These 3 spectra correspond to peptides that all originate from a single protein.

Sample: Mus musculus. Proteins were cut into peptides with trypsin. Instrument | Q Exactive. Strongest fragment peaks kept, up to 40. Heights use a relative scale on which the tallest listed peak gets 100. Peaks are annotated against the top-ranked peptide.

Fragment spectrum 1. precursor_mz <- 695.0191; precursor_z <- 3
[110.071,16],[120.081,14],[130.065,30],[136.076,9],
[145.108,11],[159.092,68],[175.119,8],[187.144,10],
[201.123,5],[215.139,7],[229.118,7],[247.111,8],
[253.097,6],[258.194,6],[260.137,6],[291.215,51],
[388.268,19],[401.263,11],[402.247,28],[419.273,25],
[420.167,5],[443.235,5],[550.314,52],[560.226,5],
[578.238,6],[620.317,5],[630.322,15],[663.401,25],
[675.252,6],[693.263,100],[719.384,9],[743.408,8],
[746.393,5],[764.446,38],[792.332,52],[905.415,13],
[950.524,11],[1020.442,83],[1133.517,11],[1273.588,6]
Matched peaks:
291.215 y1
419.273 y2
550.314 y3
663.401 y4
764.446 y5
950.524 y6
260.137 b1
420.167 b2
578.238 b4
693.263 b5
792.332 b6
905.415 b7
1020.442 b8
1133.517 b9
401.263 y2-H2O
402.247 y2-NH3
560.226 b4-H2O
675.252 b5-H2O
187.144 internal TL-CO
201.123 internal LD-CO
215.139 internal TL
229.118 internal LD
159.092 imm(W)
145.108 whole tag
Match: [iTRAQ4plex]-DC[Carbamidomethyl]GTDVLDLWTLMQK[iTRAQ4plex]
Confidence: confident, 99%

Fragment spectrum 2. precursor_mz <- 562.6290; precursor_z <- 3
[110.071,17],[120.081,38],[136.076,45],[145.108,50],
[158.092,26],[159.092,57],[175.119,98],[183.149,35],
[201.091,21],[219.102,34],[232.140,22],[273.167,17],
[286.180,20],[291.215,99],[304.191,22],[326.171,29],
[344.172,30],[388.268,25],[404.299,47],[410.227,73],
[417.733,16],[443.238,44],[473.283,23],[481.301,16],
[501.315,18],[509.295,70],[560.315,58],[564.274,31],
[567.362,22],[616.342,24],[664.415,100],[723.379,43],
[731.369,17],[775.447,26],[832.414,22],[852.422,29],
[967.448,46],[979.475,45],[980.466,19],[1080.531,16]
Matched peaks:
175.119 y1
473.283 y4
560.315 y5
723.379 y6
852.422 y7
967.448 y8
1080.531 y9
273.167 b1
410.227 b2
509.295 b3
417.733 b6 2+
158.092 y1-NH3
481.301 a3
326.171 internal PLD
110.071 imm(H)
136.076 imm(Y)
145.108 whole tag
Match: [iTRAQ4plex]-QHVPLDEYSANLR
Confidence: confident, 99%

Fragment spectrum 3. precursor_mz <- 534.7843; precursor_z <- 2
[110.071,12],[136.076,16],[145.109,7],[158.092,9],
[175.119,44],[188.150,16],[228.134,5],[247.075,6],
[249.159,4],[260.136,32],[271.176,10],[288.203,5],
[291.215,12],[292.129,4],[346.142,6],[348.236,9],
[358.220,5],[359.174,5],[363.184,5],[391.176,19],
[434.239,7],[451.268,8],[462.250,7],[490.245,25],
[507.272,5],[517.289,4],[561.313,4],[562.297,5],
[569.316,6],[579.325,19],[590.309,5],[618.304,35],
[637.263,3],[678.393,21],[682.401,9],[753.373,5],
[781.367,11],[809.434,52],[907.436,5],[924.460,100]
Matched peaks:
175.119 y1
288.203 y2
451.268 y3
579.325 y4
678.393 y5
809.434 y6
260.136 b1
391.176 b2
490.245 b3
618.304 b4
781.367 b5
158.092 y1-NH3
271.176 y2-NH3
434.239 y3-NH3
561.313 y4-H2O
562.297 y4-NH3
363.184 a2
462.250 a3
590.309 a4
753.373 a5
228.134 internal VQ
292.129 internal QY
359.174 internal MVQ
136.076 imm(Y)
145.109 whole tag
Match: [iTRAQ4plex]-DMVQYLR
Confidence: confident, 99%

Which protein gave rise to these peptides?
Isoamyl acetate-hydrolyzing esterase 1 homolog (Iah1, Q9DB29).

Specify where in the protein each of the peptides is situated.
QHVPLDEYSANLR (100-112), DMVQYLR (113-119), DCGTDVLDLWTLMQK (172-186).

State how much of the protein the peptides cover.
35 of 249 residues covered (14%).